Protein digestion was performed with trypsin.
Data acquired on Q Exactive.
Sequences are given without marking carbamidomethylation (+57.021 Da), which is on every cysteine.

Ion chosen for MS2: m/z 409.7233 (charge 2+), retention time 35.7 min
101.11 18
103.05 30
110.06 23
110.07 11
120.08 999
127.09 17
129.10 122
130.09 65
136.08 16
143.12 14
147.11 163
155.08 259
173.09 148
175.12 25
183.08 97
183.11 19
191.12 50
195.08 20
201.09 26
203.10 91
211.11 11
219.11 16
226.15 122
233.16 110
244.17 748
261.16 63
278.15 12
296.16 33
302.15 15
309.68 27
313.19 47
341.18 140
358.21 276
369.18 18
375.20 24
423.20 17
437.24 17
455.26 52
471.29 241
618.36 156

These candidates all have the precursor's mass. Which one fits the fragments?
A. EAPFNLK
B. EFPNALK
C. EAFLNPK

C, sequence EAFLNPK. Matched ions (b and y): 5 for A, 1 for B and 7 for C.

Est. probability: 99%
Fragment ions: 120.08 = F immonium, 244.17 = y2, 358.21 = y3, 471.29 = y4, 147.11 = y1, 618.36 = y5, 173.09 = a2, 341.18 = y3-NH3, 129.10 = y1-H2O, 226.15 = y2-H2O, 233.16 = int FL-CO, 183.08 = b2-H2O, 130.09 = y1-NH3, 261.16 = int FL, 191.12 = int AF-CO, 309.68 = y5^2, 201.09 = b2, 375.20 = int FLN, 101.11 = K immonium, 219.11 = int AF